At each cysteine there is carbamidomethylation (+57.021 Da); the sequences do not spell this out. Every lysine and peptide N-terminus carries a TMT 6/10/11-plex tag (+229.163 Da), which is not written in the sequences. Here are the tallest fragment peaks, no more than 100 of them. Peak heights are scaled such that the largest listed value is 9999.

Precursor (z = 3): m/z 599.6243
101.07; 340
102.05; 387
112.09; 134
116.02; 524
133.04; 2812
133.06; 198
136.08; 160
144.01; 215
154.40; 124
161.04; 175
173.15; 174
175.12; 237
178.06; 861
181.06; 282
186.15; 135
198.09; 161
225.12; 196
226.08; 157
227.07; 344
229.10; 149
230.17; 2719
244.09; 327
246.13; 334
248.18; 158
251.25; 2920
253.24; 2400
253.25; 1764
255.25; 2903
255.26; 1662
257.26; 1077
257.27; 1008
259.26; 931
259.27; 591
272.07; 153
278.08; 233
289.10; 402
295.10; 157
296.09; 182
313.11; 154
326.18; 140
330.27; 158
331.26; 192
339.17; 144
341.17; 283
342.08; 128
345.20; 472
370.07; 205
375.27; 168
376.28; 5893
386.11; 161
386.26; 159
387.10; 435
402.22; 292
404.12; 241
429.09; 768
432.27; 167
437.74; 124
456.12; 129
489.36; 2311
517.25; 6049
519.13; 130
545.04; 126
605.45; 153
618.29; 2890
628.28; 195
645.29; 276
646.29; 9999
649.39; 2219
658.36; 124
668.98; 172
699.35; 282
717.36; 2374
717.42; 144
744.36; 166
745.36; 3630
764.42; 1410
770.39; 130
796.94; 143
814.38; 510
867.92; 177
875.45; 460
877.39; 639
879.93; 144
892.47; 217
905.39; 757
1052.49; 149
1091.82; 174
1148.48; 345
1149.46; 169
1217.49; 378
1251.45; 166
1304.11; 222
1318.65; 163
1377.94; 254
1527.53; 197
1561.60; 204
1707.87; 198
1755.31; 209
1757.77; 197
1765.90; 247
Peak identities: 646.29 b4 | 517.25 b3 | 376.28 y1 | 745.36 b5 | 618.29 a4 | 133.04 imm C(cam) | 230.17 cleaved tag | 717.36 a5 | 489.36 y2 | 649.39 y3 | 764.42 y4 | 905.39 b6 | 877.39 a6 | 345.20 b1 | 875.45 y5-NH3 | 289.10 int CQ | 102.05 imm E | 1148.48 b8 | 101.07 imm Q | 244.09 int QD | 402.22 b2 | 404.12 int CQD | 628.28 b4-H2O | 437.74 y5-H2O^2
Shortlist:
1) DGDEVCQDCIK (0.99)
PTMs: only the fixed ones
Elemental formula: C67[13C]8H123N17[15N]2O27S2
Calculated mass: 1795.8486 Da
Error: +1.4 ppm
Explained intensity: 61%
Bonds covered: 10 of 10
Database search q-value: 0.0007
Protein match: Prosaposin (A0A3Q2CDA2)
Neutral mass: 1795.851 Da
Stretches of unproven order: none

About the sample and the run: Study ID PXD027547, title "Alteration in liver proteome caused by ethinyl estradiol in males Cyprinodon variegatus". Origin (species): Cyprinodon variegatus. Sample conditions: run type: fraction series; material: liver; sex: male; TMT mix: 5 ethinyl estradiol 100 ng/L pools and 5 solvent control (DMSO) pools; time: 7 days exposure. Proteolysis was carried out with trypsin. The mass spectrometer used for acquisition was LTQ Orbitrap Elite.